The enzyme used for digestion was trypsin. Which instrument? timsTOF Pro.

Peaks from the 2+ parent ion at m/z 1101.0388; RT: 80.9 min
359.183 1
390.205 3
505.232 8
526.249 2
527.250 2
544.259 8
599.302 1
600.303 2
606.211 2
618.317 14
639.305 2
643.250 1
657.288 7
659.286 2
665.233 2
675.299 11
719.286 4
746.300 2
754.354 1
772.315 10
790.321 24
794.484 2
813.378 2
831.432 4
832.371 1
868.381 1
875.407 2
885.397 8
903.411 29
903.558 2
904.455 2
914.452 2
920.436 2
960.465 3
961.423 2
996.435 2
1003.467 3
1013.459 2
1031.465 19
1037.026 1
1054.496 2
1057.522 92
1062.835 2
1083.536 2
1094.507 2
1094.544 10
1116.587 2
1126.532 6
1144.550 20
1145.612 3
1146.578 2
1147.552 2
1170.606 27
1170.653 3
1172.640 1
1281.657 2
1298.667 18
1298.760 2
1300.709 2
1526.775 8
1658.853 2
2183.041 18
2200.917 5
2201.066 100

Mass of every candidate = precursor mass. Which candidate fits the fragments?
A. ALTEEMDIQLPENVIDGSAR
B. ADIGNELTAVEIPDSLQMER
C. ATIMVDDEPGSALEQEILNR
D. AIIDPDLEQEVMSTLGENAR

A, that is, ALTEEMDIQLPENVIDGSAR. The number of matched b and y ions is 15 for A, 0 for B, 1 for C and 0 for D.

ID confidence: firm, 99%
Explained peaks: y4 at 390.205, y5 at 505.232, b5-H2O at 526.249, b5 at 544.259, y6-H2O at 600.303, y6 at 618.317, b6-H2O at 657.288, b6 at 675.299, b7-H2O at 772.315, b7 at 790.321, y8 at 831.432, a8 at 875.407, b8-H2O at 885.397, b8 at 903.411, y9 at 960.465, a9 at 1003.467, b9-H2O at 1013.459, b9 at 1031.465, y10 at 1057.522, b10-H2O at 1126.532, b10 at 1144.550, y11 at 1170.606, y12 at 1298.667, y14 at 1526.775, prec at 2201.066